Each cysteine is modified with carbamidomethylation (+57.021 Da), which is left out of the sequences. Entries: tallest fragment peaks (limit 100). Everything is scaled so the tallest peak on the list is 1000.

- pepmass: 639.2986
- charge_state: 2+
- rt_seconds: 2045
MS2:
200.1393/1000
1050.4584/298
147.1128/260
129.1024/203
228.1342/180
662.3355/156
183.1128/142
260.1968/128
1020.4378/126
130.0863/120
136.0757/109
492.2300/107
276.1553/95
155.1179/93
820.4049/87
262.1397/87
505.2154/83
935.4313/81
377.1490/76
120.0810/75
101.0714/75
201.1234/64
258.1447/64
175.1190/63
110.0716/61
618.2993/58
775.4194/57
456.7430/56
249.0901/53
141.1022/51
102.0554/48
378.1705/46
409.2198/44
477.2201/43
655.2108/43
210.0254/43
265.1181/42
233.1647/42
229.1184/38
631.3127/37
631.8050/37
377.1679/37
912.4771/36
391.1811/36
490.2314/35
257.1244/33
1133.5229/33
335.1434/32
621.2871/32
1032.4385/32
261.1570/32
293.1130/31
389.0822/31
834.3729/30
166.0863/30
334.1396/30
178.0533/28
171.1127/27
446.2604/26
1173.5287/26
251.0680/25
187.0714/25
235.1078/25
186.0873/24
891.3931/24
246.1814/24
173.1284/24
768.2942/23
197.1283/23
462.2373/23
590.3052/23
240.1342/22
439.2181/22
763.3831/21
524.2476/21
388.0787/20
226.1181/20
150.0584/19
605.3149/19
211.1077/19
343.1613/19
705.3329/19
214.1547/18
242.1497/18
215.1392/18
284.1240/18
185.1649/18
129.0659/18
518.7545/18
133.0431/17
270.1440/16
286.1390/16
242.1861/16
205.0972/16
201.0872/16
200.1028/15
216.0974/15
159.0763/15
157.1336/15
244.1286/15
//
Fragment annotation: 102.0554: immonium E | 129.1024: y1-H2O+ | 130.0863: y1-NH3+ | 147.1128: y1+ | 159.0763: int. GT | 171.1127: int. GI | 197.1283: int. IT-H2O | 200.1393: a2+ | 201.1234: int. ID-CO | 211.1077: b2-NH3+ | 215.1392: int. IT | 216.0974: int. GTG | 228.1342: b2+ | 229.1184: int. ID | 258.1447: y2-H2O+ | 276.1553: y2+ | 343.1613: b3+ | 391.1811: y3+ | 492.2300: y4+ | 605.3149: y5+ | 662.3355: y6+ | 763.3831: y7+ | 820.4049: y8+ | 935.4313: y9+ | 1032.4385: y10-H2O+ | 1050.4584: y10+
Likeliest peptide: NIDDGTGITDEK, probability 0.99
Chemical formula: C51H84N14O24
Calculated mass: 1276.5783 Da
Matched intensity: 51%
Protein: DUF218 domain-containing protein (PLOB_00004993, A0ABN8QDC9)
Location: 413-424
Species: Porites lobata
Precursor neutral mass: 1276.583 Da
Residues the ladder does not order: N1-I2

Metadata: Taxon: Porites lobata. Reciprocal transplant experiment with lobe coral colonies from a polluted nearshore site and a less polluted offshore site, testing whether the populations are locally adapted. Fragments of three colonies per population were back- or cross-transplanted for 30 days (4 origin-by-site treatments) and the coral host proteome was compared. Recorded for this sample: material: coral fragment; extract: host S9 post-mitochondrial protein fraction, tryptic digest. Peptides were generated by digestion with trypsin. Acquisition: HCD on Q Exactive.